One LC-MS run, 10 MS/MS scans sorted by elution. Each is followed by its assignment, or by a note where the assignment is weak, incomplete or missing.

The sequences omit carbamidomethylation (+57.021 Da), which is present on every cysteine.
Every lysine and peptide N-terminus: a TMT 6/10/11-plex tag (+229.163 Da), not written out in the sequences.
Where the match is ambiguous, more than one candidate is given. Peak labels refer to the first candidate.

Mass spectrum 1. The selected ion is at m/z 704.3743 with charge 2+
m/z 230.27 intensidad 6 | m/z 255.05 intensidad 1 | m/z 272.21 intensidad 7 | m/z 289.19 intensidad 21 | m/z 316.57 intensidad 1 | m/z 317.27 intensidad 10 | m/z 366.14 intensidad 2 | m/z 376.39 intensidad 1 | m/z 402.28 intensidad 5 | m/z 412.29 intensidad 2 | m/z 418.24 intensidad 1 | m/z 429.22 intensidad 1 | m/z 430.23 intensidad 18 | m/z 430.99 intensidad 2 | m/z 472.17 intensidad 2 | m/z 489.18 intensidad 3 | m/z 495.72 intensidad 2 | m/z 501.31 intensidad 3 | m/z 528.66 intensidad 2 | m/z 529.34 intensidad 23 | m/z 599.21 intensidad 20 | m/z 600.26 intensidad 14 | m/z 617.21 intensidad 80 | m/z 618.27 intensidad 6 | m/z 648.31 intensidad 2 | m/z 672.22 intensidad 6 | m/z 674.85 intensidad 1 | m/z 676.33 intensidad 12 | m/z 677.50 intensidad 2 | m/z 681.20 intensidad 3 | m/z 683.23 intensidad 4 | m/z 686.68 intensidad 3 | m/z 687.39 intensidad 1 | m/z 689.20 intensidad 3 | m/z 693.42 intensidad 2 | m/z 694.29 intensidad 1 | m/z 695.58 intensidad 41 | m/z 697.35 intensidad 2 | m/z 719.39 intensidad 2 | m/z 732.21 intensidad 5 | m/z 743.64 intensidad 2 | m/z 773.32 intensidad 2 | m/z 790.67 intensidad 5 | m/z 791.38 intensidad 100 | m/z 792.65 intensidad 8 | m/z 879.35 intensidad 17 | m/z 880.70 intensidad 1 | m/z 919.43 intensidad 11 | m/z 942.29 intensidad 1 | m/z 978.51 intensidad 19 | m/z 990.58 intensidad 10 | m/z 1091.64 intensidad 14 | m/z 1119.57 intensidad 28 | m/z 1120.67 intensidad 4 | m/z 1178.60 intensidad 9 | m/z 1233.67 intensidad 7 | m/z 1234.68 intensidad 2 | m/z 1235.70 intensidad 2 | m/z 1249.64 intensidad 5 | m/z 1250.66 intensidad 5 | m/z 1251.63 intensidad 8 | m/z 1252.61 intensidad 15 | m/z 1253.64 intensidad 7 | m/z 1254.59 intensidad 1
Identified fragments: {"489.18": "y4", "617.21": "y5", "732.21": "y6", "879.35": "y7", "978.51": "y8", "1091.64": "y9", "317.27": "b1", "430.23": "b2", "529.34": "b3", "676.33": "b4", "791.38": "b5", "919.43": "b6", "990.58": "b7", "1119.57": "b8", "1233.67": "b9", "272.21": "y2-NH3", "599.21": "y5-H2O", "412.29": "b2-H2O", "402.28": "a2", "501.31": "a3", "289.19": "y2 or a1", "695.58": "prec-H2O++", "618.27": "y5 iso1", "677.50": "b4 iso1", "1120.67": "b8 iso1", "1234.68": "b9 iso1"}
Rank 1: SIVFDQAENR (99%)
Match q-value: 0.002
Protein's organism: Paratrimastix pyriformis
Residues the ladder does not order: none

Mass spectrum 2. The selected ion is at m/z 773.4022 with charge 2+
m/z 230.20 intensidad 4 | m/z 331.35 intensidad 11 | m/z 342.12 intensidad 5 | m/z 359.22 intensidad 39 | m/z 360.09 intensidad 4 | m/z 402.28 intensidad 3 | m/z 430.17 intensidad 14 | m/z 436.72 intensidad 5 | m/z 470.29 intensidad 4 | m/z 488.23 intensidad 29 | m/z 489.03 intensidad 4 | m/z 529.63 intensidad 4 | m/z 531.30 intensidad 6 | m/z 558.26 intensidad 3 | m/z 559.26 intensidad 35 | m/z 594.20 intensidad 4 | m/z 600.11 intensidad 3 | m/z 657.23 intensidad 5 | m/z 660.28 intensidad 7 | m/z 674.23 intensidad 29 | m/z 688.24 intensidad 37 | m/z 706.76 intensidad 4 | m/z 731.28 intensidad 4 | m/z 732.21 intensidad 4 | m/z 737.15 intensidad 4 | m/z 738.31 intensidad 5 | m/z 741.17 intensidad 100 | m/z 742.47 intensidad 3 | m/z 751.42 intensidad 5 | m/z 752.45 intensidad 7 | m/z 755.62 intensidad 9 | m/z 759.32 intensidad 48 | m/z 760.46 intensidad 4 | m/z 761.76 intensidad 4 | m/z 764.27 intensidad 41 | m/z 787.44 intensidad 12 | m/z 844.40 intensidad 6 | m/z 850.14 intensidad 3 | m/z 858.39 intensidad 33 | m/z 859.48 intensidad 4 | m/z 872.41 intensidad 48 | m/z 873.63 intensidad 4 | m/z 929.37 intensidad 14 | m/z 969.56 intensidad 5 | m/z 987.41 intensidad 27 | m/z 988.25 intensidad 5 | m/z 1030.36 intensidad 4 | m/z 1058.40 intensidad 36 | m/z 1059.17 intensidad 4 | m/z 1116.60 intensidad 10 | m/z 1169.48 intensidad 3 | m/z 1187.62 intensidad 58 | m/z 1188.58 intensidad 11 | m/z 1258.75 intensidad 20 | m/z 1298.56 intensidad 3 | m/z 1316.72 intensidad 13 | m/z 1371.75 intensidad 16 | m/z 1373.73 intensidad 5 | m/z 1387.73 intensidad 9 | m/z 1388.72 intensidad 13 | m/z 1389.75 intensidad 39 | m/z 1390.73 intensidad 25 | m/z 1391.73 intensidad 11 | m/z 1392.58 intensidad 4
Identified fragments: {"488.23": "y4", "674.23": "y6", "787.44": "y7", "858.39": "y8", "987.41": "y9", "1116.60": "y10", "1187.62": "y11", "430.17": "b2", "559.26": "b3", "688.24": "b4", "759.32": "b5", "872.41": "b6", "929.37": "b7", "1058.40": "b8", "1258.75": "b10", "1371.75": "b11", "342.12": "y3-NH3", "470.29": "y4-H2O", "600.11": "y5-NH3", "657.23": "y6-NH3", "969.56": "y9-H2O", "741.17": "b5-H2O", "742.47": "b5-NH3", "331.35": "a1", "402.28": "a2", "531.30": "a3", "660.28": "a4", "731.28": "a5", "844.40": "a6", "359.22": "y3 or b1", "764.27": "prec-H2O++", "489.03": "y4 iso1", "760.46": "b5 iso1", "859.48": "y8 iso1", "988.25": "y9 iso1", "1188.58": "y11 iso1"}
Rank 1: Q(deam)AEEAIGEEALR (90%)
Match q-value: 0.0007
Protein's organism: Paratrimastix pyriformis
Residues the ladder does not order: E9-A10

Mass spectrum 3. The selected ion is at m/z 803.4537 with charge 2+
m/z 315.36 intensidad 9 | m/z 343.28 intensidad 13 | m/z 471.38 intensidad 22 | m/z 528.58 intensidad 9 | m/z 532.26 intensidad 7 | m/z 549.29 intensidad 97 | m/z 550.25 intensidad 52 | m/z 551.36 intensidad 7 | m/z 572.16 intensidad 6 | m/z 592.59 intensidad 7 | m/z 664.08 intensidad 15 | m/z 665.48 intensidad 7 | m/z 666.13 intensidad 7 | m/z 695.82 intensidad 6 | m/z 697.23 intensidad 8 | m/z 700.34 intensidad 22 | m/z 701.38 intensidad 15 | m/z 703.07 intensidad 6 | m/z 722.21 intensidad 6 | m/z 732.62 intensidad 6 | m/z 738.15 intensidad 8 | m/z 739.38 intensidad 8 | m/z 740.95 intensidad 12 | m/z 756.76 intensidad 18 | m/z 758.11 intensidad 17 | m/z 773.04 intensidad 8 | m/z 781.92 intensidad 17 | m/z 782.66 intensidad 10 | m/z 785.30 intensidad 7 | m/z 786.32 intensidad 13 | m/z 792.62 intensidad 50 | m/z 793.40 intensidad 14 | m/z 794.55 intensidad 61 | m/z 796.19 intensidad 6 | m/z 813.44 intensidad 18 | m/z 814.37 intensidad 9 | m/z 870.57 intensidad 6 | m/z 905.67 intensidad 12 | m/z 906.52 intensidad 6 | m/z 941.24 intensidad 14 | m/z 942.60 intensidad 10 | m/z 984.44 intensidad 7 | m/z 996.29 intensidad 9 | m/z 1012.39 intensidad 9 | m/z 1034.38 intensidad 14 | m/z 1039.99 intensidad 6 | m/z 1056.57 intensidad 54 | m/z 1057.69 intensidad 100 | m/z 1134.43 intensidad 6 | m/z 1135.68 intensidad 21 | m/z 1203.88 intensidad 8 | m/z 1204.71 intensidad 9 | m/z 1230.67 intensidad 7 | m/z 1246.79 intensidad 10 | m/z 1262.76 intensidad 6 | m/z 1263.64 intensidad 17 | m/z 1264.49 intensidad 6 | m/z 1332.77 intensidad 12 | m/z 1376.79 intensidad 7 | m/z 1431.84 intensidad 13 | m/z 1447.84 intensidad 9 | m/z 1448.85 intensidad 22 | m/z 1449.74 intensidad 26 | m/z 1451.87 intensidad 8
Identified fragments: {"549.29": "y4", "1034.38": "y8", "1135.68": "y9", "1263.64": "y10", "343.28": "b1", "471.38": "b2", "572.16": "b3", "700.34": "b4", "813.44": "b5", "942.60": "b6", "1057.69": "b7", "1204.71": "b8", "1332.77": "b9", "1431.84": "b10", "532.26": "y4-NH3", "315.36": "a1", "794.55": "prec-H2O++", "814.37": "b5 iso1", "1264.49": "y10 iso1"}
Rank 1: LQTQLQ(deam)DFQVR (55%); alternatively LQTQLQDFQ(deam)VR (25%)

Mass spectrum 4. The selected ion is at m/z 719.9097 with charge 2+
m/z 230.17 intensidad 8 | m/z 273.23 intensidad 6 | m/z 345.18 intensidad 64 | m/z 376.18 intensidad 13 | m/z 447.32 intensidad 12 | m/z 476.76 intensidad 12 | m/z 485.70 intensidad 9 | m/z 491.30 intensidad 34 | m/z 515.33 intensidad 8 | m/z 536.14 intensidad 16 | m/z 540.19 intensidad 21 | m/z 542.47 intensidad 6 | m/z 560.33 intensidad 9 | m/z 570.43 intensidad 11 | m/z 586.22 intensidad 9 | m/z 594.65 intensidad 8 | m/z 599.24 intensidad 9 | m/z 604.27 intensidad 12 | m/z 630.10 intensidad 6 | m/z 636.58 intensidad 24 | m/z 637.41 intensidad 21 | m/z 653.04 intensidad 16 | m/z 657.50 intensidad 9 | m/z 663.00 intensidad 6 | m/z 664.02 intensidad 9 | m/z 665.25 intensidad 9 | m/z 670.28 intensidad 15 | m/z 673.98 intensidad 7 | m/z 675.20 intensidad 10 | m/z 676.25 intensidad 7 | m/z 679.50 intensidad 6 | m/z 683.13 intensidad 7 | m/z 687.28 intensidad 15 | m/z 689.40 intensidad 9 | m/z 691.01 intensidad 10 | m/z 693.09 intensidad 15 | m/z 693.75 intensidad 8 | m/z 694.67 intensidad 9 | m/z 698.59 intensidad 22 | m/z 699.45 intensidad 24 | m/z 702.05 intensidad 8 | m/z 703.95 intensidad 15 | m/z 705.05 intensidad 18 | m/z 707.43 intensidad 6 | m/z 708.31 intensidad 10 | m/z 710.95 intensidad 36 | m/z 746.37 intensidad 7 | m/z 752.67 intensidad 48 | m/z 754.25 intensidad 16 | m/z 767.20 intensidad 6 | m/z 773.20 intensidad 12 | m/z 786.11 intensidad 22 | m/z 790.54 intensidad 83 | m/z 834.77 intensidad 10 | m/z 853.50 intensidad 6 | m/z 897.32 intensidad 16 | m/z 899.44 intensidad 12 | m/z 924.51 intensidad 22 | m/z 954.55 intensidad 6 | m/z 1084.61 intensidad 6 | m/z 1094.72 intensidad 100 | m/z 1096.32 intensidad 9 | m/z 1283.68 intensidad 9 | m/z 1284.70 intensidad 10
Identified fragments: {"376.18": "y1", "536.14": "y2", "683.13": "y3", "754.25": "y4", "853.50": "y5", "924.51": "y6", "1094.72": "y8", "345.18": "b1", "515.33": "b3", "586.22": "b4", "665.25": "y3-H2O", "710.95": "prec-H2O++"}
Rank 1: N(deam)AVAVAFCK (99%)
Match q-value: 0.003
Protein's organism: Paratrimastix pyriformis
Residues the ladder does not order: A2-V3

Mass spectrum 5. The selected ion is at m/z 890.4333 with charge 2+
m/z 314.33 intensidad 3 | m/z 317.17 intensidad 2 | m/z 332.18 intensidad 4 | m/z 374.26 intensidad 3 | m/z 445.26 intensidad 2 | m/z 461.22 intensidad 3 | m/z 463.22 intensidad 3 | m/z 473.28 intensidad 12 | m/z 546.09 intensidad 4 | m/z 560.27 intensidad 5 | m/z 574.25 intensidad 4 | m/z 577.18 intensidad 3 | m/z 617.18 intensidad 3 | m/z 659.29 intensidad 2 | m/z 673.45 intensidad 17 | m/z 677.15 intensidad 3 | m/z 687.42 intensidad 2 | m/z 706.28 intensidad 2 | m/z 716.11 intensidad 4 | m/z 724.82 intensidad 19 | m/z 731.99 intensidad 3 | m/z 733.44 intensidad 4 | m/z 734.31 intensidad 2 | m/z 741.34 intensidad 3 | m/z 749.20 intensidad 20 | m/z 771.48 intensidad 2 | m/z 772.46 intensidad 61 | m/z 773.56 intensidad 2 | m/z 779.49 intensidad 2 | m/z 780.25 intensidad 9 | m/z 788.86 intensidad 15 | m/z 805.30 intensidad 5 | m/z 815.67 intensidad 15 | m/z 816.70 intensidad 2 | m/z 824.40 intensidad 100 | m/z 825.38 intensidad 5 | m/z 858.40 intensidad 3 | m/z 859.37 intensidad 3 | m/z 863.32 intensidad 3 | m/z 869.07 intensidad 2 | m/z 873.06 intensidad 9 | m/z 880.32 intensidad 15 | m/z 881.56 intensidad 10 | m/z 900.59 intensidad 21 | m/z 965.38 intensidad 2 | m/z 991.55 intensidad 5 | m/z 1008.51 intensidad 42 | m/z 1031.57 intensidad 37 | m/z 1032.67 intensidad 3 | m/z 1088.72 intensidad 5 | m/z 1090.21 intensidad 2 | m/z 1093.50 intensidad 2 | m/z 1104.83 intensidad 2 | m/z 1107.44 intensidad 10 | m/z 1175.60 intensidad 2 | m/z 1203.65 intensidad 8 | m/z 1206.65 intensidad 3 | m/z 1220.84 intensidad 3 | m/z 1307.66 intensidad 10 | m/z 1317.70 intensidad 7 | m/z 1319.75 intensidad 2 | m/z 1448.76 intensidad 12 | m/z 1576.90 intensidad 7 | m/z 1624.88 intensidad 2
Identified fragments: {"332.18": "y3", "463.22": "y4", "577.18": "y5", "749.20": "y7", "880.32": "y8", "1008.51": "y9", "1107.44": "y10", "1307.66": "y12", "317.17": "b1", "374.26": "b2", "473.28": "b3", "673.45": "b5", "772.46": "b6", "900.59": "b7", "1031.57": "b8", "1088.72": "b9", "1203.65": "b10", "1317.70": "b11", "1448.76": "b12", "1576.90": "b13", "863.32": "y8-NH3", "773.56": "b6 iso1", "1032.67": "b8 iso1"}
Rank 1: SGVSLVQMGDNMQAN (99%)
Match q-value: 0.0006
Protein's organism: Paratrimastix pyriformis
Residues the ladder does not order: S4-L5, A14-N15

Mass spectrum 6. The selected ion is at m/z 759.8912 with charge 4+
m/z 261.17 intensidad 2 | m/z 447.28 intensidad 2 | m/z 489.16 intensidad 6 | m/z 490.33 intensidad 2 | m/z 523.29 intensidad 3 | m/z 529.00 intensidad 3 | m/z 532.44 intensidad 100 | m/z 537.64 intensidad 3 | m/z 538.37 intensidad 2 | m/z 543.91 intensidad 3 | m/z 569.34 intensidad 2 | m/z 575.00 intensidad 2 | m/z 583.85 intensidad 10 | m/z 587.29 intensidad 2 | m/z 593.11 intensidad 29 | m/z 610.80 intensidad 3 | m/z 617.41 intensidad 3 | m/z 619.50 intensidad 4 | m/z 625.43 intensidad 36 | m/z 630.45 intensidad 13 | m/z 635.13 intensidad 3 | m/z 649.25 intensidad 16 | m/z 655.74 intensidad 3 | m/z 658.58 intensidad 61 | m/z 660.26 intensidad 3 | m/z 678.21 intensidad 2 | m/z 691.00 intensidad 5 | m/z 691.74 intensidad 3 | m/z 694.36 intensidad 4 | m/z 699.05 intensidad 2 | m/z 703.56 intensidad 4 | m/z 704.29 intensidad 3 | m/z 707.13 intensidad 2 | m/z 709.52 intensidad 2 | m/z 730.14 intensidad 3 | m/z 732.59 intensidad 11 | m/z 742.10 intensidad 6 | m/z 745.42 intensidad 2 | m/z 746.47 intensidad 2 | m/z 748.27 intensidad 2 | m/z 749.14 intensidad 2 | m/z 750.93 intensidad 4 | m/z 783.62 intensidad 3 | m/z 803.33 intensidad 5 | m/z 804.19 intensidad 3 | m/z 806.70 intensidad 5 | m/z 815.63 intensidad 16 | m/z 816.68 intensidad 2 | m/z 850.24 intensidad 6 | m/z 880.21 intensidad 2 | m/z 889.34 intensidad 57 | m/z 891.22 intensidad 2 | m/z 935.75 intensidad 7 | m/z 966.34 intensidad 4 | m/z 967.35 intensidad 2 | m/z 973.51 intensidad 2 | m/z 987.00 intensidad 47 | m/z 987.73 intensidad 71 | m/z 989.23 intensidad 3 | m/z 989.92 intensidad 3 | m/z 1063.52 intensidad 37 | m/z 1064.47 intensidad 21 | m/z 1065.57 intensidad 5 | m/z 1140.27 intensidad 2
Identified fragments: {"489.16": "y5", "617.41": "y6", "732.59": "y7", "803.33": "y8", "966.34": "y9", "1063.52": "y10", "532.44": "y10++", "630.45": "y12++", "989.23": "y18++", "815.63": "b12++", "889.34": "b13++", "593.11": "b13+++", "625.43": "b14+++", "987.00": "b15++", "658.58": "b15+++", "490.33": "y5 iso1", "804.19": "y8 iso1", "967.35": "y9 iso1", "1064.47": "y10 iso1"}
Rank 1: GVYLHFLHNATFFPVPYADQGAEGR via the M+1 peak (99%)
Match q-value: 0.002
Protein's organism: Paratrimastix pyriformis
Residues the ladder does not order: G1-L7, H8-F12, G21-R25

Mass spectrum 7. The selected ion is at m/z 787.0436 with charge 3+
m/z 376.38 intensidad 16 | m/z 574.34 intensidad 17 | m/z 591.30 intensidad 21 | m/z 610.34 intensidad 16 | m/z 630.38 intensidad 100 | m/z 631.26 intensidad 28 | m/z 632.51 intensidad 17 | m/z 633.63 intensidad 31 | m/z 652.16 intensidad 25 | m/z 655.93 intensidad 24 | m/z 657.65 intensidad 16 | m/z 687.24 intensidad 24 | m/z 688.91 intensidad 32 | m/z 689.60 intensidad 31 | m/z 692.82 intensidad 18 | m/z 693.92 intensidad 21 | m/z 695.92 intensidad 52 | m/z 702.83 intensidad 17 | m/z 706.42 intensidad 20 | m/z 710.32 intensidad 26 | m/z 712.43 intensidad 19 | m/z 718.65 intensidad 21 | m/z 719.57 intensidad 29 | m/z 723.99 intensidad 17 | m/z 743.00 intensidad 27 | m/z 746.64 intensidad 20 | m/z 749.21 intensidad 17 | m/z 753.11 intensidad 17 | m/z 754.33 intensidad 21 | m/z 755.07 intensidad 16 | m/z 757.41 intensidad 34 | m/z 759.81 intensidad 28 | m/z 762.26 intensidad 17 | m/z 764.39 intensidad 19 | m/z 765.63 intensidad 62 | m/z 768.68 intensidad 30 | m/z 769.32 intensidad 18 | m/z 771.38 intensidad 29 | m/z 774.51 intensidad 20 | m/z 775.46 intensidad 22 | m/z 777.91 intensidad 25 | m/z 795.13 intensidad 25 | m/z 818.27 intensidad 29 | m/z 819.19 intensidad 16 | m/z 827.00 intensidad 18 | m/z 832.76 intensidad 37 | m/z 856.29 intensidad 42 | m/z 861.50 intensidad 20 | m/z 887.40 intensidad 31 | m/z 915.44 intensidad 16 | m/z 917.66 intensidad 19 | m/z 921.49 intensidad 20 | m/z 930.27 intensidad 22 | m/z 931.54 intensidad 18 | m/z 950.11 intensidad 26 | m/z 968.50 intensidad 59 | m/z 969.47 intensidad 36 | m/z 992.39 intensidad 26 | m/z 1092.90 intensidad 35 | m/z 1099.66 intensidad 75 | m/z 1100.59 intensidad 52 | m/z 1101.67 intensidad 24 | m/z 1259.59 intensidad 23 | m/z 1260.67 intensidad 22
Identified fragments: {"574.34": "y4", "689.60": "y5", "818.27": "y6", "931.54": "y7", "1259.59": "y10", "630.38": "y10++", "695.92": "y11++", "827.00": "y13++", "591.30": "b3", "706.42": "b4", "968.50": "b6", "1099.66": "b7", "1092.90": "b16++", "819.19": "y6 iso1", "969.47": "b6 iso1", "1100.59": "b7 iso1", "1260.67": "y10 iso1"}
Rank 1: YVVN(deam)FDMPACIEDYVHR via the M+1 peak (90%)
Protein's organism: Paratrimastix pyriformis
Residues the ladder does not order: Y1-V3, F5-D6, P8-C10, Y14-H16

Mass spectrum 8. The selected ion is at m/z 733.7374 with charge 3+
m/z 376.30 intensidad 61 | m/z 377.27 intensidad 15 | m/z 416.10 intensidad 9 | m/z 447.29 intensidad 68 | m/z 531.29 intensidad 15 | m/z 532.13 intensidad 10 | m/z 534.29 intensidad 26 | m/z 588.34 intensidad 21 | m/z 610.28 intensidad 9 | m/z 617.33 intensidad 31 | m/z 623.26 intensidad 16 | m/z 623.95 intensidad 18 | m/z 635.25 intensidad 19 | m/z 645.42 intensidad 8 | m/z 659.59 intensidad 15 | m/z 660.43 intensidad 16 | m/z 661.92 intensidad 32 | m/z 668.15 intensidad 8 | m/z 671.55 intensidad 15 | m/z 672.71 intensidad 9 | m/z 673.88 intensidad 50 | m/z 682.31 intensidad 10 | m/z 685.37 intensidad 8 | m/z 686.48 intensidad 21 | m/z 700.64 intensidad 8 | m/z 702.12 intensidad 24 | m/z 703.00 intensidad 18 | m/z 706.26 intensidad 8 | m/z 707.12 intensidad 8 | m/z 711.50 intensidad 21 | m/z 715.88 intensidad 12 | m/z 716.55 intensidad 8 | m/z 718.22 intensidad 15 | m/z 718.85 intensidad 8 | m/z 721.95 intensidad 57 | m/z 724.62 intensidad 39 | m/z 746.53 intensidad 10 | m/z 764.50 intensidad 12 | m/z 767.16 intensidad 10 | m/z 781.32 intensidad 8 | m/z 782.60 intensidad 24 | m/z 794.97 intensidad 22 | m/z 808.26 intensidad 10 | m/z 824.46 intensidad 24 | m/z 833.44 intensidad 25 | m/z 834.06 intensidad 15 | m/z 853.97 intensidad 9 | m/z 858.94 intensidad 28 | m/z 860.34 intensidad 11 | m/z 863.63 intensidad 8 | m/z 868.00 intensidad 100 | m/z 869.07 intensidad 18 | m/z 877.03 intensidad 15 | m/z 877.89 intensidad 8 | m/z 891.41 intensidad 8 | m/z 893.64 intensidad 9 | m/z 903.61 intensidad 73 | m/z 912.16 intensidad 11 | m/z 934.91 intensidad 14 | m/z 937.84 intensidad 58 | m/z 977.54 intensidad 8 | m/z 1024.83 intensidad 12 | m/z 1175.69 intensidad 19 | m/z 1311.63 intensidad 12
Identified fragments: {"376.30": "y1", "447.29": "y2", "534.29": "y3", "635.25": "y4", "764.50": "y5", "1175.69": "b9", "588.34": "b9++", "661.92": "b10++", "718.85": "b11++", "833.44": "b13++", "645.42": "y10-H2O++", "824.46": "b13-H2O++", "903.61": "b15-H2O++", "377.27": "y1 iso1"}
Rank 1: AFAEEN(deam)GLIFLETSAK (55%)

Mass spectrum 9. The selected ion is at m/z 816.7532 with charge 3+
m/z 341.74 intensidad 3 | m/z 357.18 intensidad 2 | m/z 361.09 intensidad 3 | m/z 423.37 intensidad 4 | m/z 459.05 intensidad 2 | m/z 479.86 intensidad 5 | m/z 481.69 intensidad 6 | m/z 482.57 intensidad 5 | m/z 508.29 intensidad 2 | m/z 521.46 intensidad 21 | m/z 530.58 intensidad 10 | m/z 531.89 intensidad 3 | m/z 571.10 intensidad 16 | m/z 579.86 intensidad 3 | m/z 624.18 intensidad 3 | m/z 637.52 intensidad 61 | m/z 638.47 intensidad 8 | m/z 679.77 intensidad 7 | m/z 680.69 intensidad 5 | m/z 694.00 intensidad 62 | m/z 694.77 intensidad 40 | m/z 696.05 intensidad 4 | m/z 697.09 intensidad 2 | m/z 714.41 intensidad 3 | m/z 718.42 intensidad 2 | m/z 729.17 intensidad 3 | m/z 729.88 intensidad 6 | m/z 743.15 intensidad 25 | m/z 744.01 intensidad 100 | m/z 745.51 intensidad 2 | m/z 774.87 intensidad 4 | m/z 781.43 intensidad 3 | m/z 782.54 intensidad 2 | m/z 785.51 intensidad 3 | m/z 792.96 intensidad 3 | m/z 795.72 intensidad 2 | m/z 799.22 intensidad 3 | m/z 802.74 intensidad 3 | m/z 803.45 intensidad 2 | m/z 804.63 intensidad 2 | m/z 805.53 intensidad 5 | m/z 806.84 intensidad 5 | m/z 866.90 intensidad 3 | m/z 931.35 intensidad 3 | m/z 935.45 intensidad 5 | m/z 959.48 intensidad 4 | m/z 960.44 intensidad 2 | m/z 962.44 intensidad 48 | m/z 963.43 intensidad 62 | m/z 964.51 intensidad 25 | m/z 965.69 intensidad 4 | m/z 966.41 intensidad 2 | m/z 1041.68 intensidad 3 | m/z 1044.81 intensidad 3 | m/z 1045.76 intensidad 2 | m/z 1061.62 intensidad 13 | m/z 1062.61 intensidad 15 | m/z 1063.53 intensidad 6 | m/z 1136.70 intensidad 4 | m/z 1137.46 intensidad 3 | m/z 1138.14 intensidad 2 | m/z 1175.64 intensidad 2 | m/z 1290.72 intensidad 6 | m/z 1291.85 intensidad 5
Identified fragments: {"361.09": "y2", "718.42": "y5", "962.44": "y7", "1061.62": "y8", "745.51": "y12++", "530.58": "b7++", "637.52": "b9++", "694.00": "b10++", "743.15": "b11++", "521.46": "b7-H2O++", "571.10": "b8-H2O++ or y4-H2O"}
Rank 1: EHGEYITVDIVPFEDLWR via the M+1 peak (99%)
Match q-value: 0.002
Protein's organism: Paratrimastix pyriformis
Residues the ladder does not order: E1-I6, V8-D9, P12-F13, E14-L16, W17-R18

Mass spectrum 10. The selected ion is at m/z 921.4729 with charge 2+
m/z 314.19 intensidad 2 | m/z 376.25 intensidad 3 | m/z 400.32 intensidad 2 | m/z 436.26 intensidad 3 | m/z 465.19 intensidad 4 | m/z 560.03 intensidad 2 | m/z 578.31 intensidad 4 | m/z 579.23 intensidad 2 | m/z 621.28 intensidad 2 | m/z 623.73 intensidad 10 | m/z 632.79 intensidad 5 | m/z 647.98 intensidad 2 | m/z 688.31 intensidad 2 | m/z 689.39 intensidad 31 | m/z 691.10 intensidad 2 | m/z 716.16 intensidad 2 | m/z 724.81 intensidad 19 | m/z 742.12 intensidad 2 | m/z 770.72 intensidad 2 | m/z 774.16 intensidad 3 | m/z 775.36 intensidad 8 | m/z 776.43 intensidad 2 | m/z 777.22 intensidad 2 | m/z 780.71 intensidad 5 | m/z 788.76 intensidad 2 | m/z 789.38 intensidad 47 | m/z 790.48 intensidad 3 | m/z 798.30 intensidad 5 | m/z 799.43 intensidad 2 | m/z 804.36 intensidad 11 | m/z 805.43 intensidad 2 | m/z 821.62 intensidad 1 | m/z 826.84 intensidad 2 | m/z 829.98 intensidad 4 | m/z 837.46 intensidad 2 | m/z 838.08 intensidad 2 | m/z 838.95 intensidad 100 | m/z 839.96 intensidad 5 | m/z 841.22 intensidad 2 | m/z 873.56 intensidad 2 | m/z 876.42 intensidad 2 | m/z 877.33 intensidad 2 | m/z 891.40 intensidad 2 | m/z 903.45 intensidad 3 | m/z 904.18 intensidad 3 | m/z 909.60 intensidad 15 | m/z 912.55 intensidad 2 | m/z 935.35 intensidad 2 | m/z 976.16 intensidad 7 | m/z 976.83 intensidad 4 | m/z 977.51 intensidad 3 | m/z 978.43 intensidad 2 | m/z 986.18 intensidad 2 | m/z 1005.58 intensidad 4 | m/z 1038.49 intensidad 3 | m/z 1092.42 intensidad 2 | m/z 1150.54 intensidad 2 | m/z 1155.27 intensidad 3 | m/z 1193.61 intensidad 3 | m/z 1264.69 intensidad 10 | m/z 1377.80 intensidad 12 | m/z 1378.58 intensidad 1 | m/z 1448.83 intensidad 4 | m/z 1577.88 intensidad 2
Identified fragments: {"465.19": "y4", "578.31": "y5", "1038.49": "y10", "400.32": "b2", "804.36": "b5", "891.40": "b6", "1005.58": "b7", "1092.42": "b8", "1193.61": "b9", "1264.69": "b10", "1377.80": "b11", "1448.83": "b12", "1577.88": "b13", "376.25": "y3-H2O", "977.51": "a7", "579.23": "y5 iso1", "805.43": "b5 iso1"}
Rank 1: AVCMISNSTAIAEVF (90%)
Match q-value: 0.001
Protein's organism: Paratrimastix pyriformis
Residues the ladder does not order: A1-V2, C3-I5, V14-F15

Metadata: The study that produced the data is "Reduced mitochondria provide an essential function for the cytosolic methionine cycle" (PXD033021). The biological source of the sample is Paratrimastix pyriformis. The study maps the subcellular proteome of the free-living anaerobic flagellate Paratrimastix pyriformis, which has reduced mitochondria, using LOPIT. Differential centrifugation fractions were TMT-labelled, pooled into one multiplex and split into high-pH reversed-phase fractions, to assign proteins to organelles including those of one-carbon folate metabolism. The sample: material: cells; tmt channels: differential centrifugation subcellular fractions (LOPIT). Digestion: trypsin. Measured on Orbitrap Fusion (CID). Low-resolution MS/MS; allow 0.5 m/z on fragment masses.